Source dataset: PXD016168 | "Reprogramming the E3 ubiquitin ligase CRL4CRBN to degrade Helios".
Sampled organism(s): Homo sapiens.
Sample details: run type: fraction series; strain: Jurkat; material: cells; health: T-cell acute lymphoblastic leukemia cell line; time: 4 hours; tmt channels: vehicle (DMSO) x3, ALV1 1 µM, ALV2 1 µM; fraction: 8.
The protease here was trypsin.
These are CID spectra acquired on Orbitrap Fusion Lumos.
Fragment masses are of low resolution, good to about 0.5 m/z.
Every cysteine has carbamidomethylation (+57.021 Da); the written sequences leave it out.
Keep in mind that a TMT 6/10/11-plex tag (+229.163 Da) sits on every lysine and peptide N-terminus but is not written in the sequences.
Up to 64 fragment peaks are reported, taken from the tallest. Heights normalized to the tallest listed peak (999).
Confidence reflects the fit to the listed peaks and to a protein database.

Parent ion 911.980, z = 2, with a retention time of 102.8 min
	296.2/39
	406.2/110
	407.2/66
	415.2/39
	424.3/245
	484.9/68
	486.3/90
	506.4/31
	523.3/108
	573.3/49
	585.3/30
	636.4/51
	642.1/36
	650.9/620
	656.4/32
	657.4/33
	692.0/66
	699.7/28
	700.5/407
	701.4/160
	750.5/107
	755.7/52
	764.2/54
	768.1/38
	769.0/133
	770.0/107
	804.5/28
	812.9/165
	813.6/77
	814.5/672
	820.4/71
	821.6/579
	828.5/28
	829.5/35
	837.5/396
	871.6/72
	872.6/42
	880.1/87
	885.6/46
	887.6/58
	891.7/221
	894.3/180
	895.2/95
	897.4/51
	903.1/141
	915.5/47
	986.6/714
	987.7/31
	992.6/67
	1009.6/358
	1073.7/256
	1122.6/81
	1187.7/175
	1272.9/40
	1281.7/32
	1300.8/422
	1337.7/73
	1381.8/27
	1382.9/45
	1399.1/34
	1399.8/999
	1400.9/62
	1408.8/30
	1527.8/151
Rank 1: GQASQITASNLVQNY
Confidence in the match: 0.99
PTMs: only the fixed ones
Elemental formula: C75[13C]4H128N21[15N]O27
Monoisotopic mass: 1821.9424 Da
Share of listed intensity explained: 63%
Backbone bonds with an ion: 12 of 14
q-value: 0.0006
Taxon: Homo sapiens
Precursor neutral mass: 1821.945 Da
Peptide ends: one end was not made by the enzyme
Residues whose order the peaks leave open: G1-Q2, N14-Y15
Fragment matches: y2+ 296.2, y3-H2O+ 406.2, b2+ 415.2, y3+ 424.3, b3+ 486.3, y4-NH3+ 506.4, y4+ 523.3, b4+ 573.3, y5+ 636.4, b5+ 701.4, y6+ 750.5, b6+ 814.5, y7-NH3+ 820.4, y7+ 837.5, a7+ 887.6, precursor-H2O++ 903.1, b7+ 915.5, b8+ 986.6, b8+ 13C 987.7, y9-NH3+ 992.6, y9+ 1009.6, b9+ 1073.7, y10+ 1122.6, b10+ 1187.7, a11+ 1272.9, b11+ 1300.8, y12+ 1337.7, b12-H2O+ 1381.8, b12-NH3+ 1382.9, b12+ 1399.8, b12+ 13C 1400.9, y13+ 1408.8, b13+ 1527.8